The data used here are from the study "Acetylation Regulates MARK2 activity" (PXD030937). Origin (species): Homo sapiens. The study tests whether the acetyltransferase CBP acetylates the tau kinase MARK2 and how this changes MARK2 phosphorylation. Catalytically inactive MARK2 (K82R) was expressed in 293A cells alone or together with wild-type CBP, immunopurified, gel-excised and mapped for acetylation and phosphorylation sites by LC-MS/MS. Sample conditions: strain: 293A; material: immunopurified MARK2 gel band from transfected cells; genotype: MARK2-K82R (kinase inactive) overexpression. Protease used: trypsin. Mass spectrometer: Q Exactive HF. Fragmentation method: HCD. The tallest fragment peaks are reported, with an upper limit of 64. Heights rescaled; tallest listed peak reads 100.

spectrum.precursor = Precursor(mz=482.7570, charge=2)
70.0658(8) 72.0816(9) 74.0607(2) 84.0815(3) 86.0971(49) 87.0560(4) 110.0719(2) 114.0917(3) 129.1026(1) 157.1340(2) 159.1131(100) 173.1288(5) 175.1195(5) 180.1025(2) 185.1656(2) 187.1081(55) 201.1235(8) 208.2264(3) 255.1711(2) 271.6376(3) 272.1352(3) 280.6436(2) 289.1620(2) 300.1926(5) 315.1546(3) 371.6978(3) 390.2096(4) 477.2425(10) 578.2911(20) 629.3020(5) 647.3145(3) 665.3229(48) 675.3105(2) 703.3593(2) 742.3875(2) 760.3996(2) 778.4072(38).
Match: SVLSTSTNR [firm, 99%]
Elemental formula: C38H69N13O16
Error: +1.0 ppm
Intensity explained: 89%
Taxon: Homo sapiens
Observed mass: 963.499 Da
Cleavage: one end was not made by the enzyme
Order taken from the database: S1-V2
Peak annotations: 159.1131 (a2); 187.1081 (b2); 86.0971 (immonium L/I); 665.3229 (y6); 778.4072 (y7); 578.2911 (y5); 477.2425 (y4); 72.0816 (immonium V); 201.1235 (int. LS); 173.1288 (int. LS-CO); 300.1926 (b3); 175.1195 (y1); 87.0560 (immonium N); 390.2096 (y3); 272.1352 (y2-NH3); 647.3145 (y6-H2O); 74.0607 (immonium T); 760.3996 (y7-H2O); 280.6436 (y5-H2O++); 289.1620 (y2)